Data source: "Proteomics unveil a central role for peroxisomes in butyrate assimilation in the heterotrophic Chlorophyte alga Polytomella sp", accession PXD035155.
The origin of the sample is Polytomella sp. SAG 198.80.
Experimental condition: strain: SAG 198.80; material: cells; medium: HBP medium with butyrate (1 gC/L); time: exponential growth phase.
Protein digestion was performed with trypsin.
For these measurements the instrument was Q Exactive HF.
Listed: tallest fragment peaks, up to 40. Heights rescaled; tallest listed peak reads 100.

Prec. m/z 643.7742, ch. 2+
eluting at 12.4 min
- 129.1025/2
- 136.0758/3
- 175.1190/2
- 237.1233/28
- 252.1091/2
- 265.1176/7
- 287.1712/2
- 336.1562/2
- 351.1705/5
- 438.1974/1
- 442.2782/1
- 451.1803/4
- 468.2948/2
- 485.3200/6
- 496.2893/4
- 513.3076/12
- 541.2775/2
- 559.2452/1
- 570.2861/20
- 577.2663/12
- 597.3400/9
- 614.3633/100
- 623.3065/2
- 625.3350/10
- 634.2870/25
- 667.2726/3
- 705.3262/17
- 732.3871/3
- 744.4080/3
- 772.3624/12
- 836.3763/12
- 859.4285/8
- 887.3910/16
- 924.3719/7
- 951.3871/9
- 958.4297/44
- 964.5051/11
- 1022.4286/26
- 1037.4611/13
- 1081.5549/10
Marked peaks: 351.1705 (y3), 577.2663 (y5), 634.2870 (y6), 705.3262 (y7), 951.3871 (y9), 1022.4286 (y10), 265.1176 (b2), 336.1562 (b3), 451.1803 (b4), 129.1025 (y1-H2O), 287.1712 (y3-CH4SO), 570.2861 (y6-CH4SO), 772.3624 (y8-CH4SO), 887.3910 (y9-CH4SO), 958.4297 (y10-CH4SO), 237.1233 (a2), 136.0758 (immonium Y)
ID: TYADMAGPEM(ox)GK [0.99]
Modifications: oxidation on M10 | Theoretical neutral mass: 1285.5319 Da | Mass error: +1.5 ppm | Intensity explained: 51% | Cleavages seen: 7 of 11 | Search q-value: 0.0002 | Precursor neutral mass: 1285.534 Da